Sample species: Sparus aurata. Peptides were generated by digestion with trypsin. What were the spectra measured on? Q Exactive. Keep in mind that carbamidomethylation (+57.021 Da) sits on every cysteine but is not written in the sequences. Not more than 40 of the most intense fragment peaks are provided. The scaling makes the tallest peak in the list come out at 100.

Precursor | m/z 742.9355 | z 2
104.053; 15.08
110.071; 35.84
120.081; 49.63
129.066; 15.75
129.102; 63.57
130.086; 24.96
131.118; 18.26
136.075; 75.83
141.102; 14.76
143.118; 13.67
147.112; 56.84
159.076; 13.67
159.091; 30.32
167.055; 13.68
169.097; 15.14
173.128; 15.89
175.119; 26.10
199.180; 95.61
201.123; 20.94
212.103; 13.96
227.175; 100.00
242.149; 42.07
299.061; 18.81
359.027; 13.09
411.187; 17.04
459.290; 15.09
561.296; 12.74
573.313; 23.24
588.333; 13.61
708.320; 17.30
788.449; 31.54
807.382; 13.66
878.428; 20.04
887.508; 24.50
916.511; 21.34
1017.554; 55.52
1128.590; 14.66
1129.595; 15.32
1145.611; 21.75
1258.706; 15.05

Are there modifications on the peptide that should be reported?
No, nothing to report.

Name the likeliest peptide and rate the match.
LLLQTQSLEQALK
Estimated confidence: 0.99

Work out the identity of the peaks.
147.112 → y1
459.290 → y4
588.333 → y5
788.449 → y7
916.511 → y8
1017.554 → y9
1145.611 → y10
573.313 → y10^2+
1258.706 → y11
227.175 → b2
129.102 → y1-H2O
130.086 → y1-NH3
1128.590 → y10-NH3
199.180 → a2
173.128 → internal SL-CO
201.123 → internal SL
242.149 → internal LQ
1129.595 → y10-NH3 isotope